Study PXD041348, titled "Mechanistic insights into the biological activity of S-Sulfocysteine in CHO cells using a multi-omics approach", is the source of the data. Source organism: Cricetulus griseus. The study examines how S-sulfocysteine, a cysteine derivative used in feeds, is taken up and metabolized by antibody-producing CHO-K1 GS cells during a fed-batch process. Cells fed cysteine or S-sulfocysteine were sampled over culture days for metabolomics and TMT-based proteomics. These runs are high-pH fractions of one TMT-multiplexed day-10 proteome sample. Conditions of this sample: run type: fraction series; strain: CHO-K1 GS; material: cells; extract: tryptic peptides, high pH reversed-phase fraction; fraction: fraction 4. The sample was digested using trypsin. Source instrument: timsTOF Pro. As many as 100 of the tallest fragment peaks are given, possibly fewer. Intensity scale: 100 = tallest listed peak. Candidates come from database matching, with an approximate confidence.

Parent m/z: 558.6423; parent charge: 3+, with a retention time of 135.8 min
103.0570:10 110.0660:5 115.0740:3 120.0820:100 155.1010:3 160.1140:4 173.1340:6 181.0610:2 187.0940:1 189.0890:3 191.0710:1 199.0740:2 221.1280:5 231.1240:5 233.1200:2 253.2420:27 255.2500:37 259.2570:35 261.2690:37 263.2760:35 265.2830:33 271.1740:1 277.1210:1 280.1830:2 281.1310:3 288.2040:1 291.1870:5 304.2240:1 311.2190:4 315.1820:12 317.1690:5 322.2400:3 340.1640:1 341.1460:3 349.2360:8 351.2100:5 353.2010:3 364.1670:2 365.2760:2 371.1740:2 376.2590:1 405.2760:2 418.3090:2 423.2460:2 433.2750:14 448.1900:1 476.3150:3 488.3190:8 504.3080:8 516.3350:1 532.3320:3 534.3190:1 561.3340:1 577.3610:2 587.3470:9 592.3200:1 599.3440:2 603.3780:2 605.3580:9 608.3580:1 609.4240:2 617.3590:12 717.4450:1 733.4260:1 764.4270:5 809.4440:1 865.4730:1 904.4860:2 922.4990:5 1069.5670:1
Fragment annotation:
288.2040 → y2
488.3190 → y4
617.3590 → y5
764.4270 → y6
865.4730 → y7
922.4990 → y8
1069.5670 → y9
433.2750 → b1
504.3080 → b2
605.3580 → b3
809.4440 → b5
271.1740 → y2-NH3
599.3440 → y5-H2O
904.4860 → y8-H2O
587.3470 → b3-H2O
405.2760 → a1
476.3150 → a2
577.3610 → a3
120.0820 → immonium F
Matches:
1) (tmtpro)-QATFGTFESILR, 99%
Mods: a TMTpro tag on the N-terminus | Elemental formula: C70[13C]7H121N17[15N]2O22 | Precursor error: -3.5 ppm | Intensity explained: 36% | From protein: Cytoskeleton-associated protein 4 isoform X2 (Ckap4, A0A9J7F639) | Protein's organism: Cricetulus griseus | Measured neutral mass: 1672.905 Da | Peptide ends: one end was not made by the enzyme | Residues whose order the peaks leave open: S9-I10, L11-R12